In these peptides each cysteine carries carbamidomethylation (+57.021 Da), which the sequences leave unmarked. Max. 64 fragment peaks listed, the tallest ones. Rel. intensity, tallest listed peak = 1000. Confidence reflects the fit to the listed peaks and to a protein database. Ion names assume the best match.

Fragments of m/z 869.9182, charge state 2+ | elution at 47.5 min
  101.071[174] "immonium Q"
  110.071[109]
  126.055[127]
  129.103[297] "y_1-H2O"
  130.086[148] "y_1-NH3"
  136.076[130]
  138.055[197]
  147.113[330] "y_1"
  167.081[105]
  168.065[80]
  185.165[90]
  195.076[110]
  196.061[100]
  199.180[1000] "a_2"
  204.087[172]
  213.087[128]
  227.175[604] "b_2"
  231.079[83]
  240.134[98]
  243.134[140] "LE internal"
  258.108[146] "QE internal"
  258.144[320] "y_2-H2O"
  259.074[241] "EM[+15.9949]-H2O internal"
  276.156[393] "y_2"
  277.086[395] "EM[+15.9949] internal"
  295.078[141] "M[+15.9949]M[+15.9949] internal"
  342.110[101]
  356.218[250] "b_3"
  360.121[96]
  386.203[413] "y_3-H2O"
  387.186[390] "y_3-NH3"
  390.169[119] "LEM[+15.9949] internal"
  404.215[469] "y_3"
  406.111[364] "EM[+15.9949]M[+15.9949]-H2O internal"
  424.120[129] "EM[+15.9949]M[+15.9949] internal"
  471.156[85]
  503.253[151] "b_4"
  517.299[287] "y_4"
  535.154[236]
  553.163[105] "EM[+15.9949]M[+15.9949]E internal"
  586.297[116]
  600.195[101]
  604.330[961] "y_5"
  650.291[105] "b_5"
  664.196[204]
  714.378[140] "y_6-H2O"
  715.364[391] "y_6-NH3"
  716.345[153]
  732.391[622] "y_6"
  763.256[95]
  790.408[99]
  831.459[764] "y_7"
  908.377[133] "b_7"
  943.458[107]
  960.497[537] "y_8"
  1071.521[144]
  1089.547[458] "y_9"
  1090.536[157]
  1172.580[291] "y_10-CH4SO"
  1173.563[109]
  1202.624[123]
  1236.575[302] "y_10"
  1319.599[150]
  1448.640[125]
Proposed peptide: LLEM[+15.9949]M[+15.9949]EEVQSLQEK, 99%
Mods: oxidation on M4 and oxidation on M5
Calculated mass: 1737.8165 Da
Precursor mass error: +3.1 ppm
Cleavages seen: 12 of 13
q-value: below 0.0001
Protein match: Myotubularin-related protein 12 (MTMR12, Q9C0I1)

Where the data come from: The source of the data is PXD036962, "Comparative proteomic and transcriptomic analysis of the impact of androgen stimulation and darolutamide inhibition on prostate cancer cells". Origin (species): Homo sapiens. Androgen-sensitive VCaP prostate cancer cells were stimulated with the synthetic androgen R1881 and treated with the AR antagonist darolutamide, and profiled by label-free proteomics at two time points. The study compares protein responses with transcript responses to androgen stimulation and AR inhibition. Conditions of this sample: strain: VCaP; material: prostate cancer cell line. The peptides come from proteins digested with trypsin. Spectra were acquired by HCD fragmentation; the instrument was Q Exactive Plus.